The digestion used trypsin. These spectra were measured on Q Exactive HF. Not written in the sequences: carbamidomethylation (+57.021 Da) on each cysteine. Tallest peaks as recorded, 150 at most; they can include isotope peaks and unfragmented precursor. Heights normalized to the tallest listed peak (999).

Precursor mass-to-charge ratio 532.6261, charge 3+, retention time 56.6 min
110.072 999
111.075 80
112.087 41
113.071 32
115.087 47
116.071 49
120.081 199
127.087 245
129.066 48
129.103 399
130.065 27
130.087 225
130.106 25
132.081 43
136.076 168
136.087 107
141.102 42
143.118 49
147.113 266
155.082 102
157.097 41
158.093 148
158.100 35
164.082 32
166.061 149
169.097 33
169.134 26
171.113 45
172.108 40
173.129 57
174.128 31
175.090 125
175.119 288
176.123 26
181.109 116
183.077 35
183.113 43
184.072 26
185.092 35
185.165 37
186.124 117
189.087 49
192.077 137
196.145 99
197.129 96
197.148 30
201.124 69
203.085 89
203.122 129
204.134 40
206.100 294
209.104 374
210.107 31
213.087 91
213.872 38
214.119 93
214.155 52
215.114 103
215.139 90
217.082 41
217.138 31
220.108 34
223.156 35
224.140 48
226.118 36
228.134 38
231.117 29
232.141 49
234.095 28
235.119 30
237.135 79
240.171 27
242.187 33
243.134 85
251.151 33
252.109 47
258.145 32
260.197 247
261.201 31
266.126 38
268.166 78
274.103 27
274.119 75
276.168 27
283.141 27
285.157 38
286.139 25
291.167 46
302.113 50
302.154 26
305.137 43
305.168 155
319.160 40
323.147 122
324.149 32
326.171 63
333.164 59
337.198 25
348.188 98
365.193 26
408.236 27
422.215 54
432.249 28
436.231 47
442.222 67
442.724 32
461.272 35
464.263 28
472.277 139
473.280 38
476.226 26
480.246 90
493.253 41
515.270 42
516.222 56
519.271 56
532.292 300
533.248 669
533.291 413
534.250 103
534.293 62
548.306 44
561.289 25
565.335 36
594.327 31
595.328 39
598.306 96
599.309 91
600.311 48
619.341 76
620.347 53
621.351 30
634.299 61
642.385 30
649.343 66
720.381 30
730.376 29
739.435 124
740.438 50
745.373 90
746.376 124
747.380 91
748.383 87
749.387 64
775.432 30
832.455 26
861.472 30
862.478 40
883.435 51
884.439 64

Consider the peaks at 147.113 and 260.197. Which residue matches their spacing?
For a gap of 113.084, the match is leucine or isoleucine (L/I), with residue mass 113.084.

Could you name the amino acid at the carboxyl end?
Lysine, written K.

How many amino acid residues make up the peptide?
Peptide length = 16 residues.

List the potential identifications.
AHNVAVGAHPGLPDLK, 99%

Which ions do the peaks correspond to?
immonium H (110.072) | immonium H M+1 (111.075) | y1-H2O (129.103) | y1-NH3 (130.087) | y1-H2O M+1 (130.106) | y1 (147.113) | a2 (181.109) | b2 (209.104) | b2 M+1 (210.107) | internal AVG (228.134) | y2-H2O (242.187) | y2 (260.197) | y2 M+1 (261.201) | internal GAH (266.126) | internal PGL (268.166) | internal NVA (285.157) | b3-H2O (305.137) | b3 (323.147) | b3 M+1 (324.149) | internal LPD (326.171) | internal VGAH (365.193) | b4 (422.215) | y4 (472.277) | y4 M+1 (473.280) | b5-NH3 (476.226) | internal PGLPD (480.246) | b5 (493.253) | a7 (621.351) | y6 (642.385) | b7 (649.343) | b8 (720.381) | y7 (739.435) | y7 M+1 (740.438)

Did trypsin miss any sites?
There are none.

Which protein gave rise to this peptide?
5-oxoprolinase subunit A (pxpA, P67622), residues 54 to 69.

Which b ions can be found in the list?
b2, b3, b4, b5, b7 and b8.

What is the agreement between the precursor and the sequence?
m/z calculated: 532.6266. Resulting error: -0.9 ppm.